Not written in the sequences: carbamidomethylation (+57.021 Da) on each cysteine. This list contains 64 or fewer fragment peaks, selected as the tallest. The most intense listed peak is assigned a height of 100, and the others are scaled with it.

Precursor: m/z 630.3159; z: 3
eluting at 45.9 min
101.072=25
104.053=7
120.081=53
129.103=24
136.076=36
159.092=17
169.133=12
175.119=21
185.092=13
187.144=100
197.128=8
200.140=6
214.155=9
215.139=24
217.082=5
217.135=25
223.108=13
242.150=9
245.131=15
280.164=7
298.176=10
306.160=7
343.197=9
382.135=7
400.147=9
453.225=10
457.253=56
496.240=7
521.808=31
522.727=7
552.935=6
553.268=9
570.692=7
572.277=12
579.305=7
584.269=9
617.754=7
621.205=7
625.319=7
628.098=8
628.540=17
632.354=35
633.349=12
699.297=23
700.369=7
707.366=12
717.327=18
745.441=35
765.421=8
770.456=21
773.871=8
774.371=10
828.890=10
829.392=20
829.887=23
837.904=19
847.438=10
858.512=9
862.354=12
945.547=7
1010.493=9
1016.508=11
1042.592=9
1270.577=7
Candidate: TIQLYEMYFKDPQGR
How sure: very high, 99%
Mods: none | Chemical formula: C86H129N21O25S | Monoisotopic mass: 1887.9189 Da | Precursor error: +3.7 ppm | Bonds covered: 11 of 14 | From protein: Chromodomain-helicase-DNA-binding protein 7 (CHD7, Q9P2D1) | Position in protein: 1055-1069
What each peak is:
mz,ion
175.119,y1
457.253,y4
572.277,y5
700.369,y6
847.438,y7
1010.493,y8
1270.577,y10
717.327,y11++
773.871,y12++
837.904,y13++
215.139,b2
343.197,b3
829.392,b13++
828.890,y13-H2O++
197.128,b2-H2O
187.144,a2
214.155,internal IQ-CO
242.150,internal IQ
101.072,Imm-Q
104.053,Imm-M
120.081,Imm-F
136.076,Imm-Y
774.371,y12++ M+1
829.887,b13++ M+1

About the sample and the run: Taxon: Homo sapiens. Sample details: strain: HEK293T; medium: DMEM with 10% fetal calf serum and 2 mM glutamine; method: Q Exactive, HCD, label-free. Digestion of the proteins employed trypsin. Fragmentation mode: HCD.